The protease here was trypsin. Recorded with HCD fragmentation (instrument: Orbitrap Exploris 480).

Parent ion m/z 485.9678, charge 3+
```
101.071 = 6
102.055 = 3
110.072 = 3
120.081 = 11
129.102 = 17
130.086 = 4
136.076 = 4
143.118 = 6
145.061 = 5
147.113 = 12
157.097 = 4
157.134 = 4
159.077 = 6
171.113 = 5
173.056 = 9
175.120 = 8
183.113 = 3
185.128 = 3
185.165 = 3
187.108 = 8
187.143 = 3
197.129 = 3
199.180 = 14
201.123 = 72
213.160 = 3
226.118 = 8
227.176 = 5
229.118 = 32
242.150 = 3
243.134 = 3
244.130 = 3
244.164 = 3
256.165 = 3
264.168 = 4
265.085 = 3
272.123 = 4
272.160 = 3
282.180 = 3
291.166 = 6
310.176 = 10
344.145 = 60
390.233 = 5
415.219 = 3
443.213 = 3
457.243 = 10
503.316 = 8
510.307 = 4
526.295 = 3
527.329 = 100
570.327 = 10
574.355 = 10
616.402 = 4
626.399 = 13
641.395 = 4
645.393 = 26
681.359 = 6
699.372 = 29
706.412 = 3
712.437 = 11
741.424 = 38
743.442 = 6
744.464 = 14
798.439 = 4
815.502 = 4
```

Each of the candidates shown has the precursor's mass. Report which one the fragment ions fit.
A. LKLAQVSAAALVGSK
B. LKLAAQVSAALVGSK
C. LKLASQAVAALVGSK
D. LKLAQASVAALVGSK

Option C: LKLASQAVAALVGSK. b and y ions matched: 6 for A, 6 for B, 10 for C and 8 for D.

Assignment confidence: 98%
Peak assignments: 645.393 y7, 129.102 y1-H2O, 744.464 y8, 147.113 y1, 712.437 b7, 574.355 y6, 503.316 y5, 187.108 y4-NH3(2+), 101.071 imm Q, 291.166 y3, 390.233 y4, 130.086 y1-NH3, 641.395 b6, 815.502 y9
Probable second peptide in the scan: DGVEIFYK, charge 2, m/z 485.75; its peaks: 173.056 b2, 272.123 b3, 310.176 y2, 457.243 y3, 570.327 y4, 699.372 y5, 798.439 y6